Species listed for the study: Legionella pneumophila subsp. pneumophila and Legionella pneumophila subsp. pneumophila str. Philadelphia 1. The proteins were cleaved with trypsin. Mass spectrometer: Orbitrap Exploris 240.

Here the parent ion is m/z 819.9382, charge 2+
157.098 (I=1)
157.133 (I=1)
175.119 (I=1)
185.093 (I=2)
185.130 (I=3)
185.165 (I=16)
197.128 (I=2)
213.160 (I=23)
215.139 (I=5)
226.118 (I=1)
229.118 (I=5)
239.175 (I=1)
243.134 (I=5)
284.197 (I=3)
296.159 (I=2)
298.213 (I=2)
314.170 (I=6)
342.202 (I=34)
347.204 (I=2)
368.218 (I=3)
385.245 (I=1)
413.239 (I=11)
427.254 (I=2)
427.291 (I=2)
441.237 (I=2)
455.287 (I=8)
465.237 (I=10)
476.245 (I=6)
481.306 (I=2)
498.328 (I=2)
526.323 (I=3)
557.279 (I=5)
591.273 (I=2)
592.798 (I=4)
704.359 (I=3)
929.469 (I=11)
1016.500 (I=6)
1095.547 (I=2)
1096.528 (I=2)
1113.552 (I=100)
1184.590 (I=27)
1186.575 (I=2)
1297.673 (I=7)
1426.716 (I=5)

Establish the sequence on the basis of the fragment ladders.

For precursor m/z 819.9382 and charge 2+: neutral mass 1637.862 Da.

Start at 19.018 (water plus a proton) and follow the y series from the C-terminus:
y1 175.119: +156.101 = R
y3 347.204: +172.085 = a mass that would fit A + T
y4 476.245: +129.041 = E
y5 591.273: +115.028 = D
y6 704.359: +113.086 = L/I
y8 929.469: +225.110 = a mass that would fit P + Q
y9 1016.500: +87.031 = S
y10 1113.552: +97.052 = P
y11 1184.590: +71.038 = A
y12 1297.673: +113.083 = L/I
y13 1426.716: +129.043 = E
MH+ minus the last y ion: 212.15 = a mass that would fit L/I + V

The b-ion series, read from the N-terminus, with a start of 1.007 (one proton):
b2 213.160: +212.153 = a mass that would fit L/I + V
b3 342.202: +129.042 = E
b4 455.287: +113.085 = L/I
b5 526.323: +71.036 = A

Putting the steps together: <gap 212.153>ELAPS<gap 225.110>LDE<gap 172.085>R. This is not a full sequence. L = Leu or Ile.

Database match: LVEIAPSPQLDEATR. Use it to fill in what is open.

212.153 = LV (calculated 212.152)
225.110 = PQ (calculated 225.111)
172.085 = AT (calculated 172.085)
The whole peptide comes to 1637.862 Da, against 1637.862 measured.

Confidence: almost certain
Annotation: 175.119: y1 | 347.204: y3 | 476.245: y4 | 591.273: y5 | 704.359: y6 | 929.469: y8 | 465.237: y8++ | 1016.500: y9 | 1113.552: y10 | 557.279: y10++ | 1184.590: y11 | 592.798: y11++ | 1297.673: y12 | 1426.716: y13 | 213.160: b2 | 342.202: b3 | 455.287: b4 | 526.323: b5 | 1095.547: y10-H2O | 1096.528: y10-NH3 | 185.165: a2 | 427.291: a4 | 498.328: a5 | 157.098: int. PS-CO | 157.133: int. IA-CO | 185.093: int. PS | 185.130: int. IA | 215.139: int. EI-CO | 226.118: int. PQ | 229.118: int. VE | 243.134: int. EI | 296.159: int. EIA-H2O | 314.170: int. EIA | 413.239: int. VEIA